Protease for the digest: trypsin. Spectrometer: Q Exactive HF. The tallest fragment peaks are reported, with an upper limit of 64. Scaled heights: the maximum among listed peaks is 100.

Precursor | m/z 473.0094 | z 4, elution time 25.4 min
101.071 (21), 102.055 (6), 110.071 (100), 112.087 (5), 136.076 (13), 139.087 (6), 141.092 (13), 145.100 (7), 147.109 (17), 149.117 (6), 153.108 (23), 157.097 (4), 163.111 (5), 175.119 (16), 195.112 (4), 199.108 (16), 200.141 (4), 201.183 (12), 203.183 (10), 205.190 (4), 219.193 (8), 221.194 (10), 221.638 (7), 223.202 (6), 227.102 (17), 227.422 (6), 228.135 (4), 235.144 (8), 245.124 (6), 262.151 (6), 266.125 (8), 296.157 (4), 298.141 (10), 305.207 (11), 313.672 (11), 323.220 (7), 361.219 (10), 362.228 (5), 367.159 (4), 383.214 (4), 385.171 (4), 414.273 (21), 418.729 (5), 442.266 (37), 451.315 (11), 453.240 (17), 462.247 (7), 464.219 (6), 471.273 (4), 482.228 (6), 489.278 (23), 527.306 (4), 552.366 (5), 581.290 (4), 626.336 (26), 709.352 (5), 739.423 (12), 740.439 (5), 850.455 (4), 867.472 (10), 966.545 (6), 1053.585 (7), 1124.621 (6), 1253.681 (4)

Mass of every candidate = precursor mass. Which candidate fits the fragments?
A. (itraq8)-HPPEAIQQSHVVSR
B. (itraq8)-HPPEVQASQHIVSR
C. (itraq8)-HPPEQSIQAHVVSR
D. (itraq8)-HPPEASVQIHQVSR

D, namely (itraq8)-HPPEASVQIHQVSR.

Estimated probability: 0.99
Peak annotations: immonium Q 101.071; immonium E 102.055; immonium H 110.071; immonium R-NH3 112.087; y1 175.119; internal PP 195.112; internal PE-CO 199.108; internal VQ-CO 200.141; b1^2 221.638; internal PE 227.102; internal VQ 228.135; y2-NH3 245.124; y2 262.151; internal HQ 266.125; internal PEA 298.141; y5^2 313.672; y3 361.219; b4^2 383.214; internal PEAS 385.171; a1 414.273; b5^2 418.729; b1 442.266; b6-H2O^2 453.240; b6^2 462.247; y4-H2O 471.273; internal PPEAS 482.228; y4 489.278; internal PPEASV 581.290; y5 626.336; y6 739.423; y7-NH3 850.455; y7 867.472; y8 966.545; y9 1053.585; y10 1124.621; y11 1253.681